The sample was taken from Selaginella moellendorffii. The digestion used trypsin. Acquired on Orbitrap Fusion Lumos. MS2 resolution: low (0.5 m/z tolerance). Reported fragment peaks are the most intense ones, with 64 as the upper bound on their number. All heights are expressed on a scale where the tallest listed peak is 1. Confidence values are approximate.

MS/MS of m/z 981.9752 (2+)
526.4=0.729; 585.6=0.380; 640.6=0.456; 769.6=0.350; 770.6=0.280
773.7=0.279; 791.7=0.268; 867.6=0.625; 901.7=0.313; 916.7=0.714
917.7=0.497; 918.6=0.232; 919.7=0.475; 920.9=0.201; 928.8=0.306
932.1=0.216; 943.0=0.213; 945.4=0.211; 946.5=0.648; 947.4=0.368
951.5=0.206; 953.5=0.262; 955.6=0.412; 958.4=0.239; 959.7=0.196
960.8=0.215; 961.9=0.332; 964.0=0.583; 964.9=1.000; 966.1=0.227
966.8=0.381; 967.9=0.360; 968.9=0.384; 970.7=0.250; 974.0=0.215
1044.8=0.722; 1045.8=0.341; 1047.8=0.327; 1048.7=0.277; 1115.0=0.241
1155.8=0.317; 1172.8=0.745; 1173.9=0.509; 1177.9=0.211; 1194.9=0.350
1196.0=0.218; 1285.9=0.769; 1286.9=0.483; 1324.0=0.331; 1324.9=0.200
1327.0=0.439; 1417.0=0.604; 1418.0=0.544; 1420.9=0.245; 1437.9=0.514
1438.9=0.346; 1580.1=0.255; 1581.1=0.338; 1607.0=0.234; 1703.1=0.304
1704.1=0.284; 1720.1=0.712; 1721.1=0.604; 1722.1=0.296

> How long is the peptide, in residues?
It contains 17 residues.

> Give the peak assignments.
526.4 → y5
640.6 → y6 +N
769.6 → y7 +E
916.7 → y8 +F
1044.8 → y9 +Q
1172.8 → y10 +Q
1285.9 → y11 +L
1417.0 → y12 +M
1580.1 → y13 +Y
791.7 → b7
919.7 → b8 +Q
1047.8 → b9 +Q
1194.9 → b10 +F
1437.9 → b12 +EN
1720.1 → b15 +PAN
773.7 → b7-H2O
901.7 → b8-H2O
1420.9 → b12-NH3
917.7 → y8 13C
920.9 → b8 13C
1045.8 → y9 13C
1048.7 → b9 13C
1173.9 → y10 13C
1196.0 → b10 13C
1286.9 → y11 13C
1418.0 → y12 13C
1438.9 → b12 13C
1721.1 → b15 13C

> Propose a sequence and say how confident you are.
TPNAYMLQQFENPANPK
Confidence in the match: firm, 99%
Also possible: none close

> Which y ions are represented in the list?
y5, y6, y7, y8, y9, y10, y11, y12 and y13.

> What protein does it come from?
Cysteine synthase (SELMODRAFT_233668, D8SCV8), residues 122 to 138 (not unique: other genes encoding it, 1).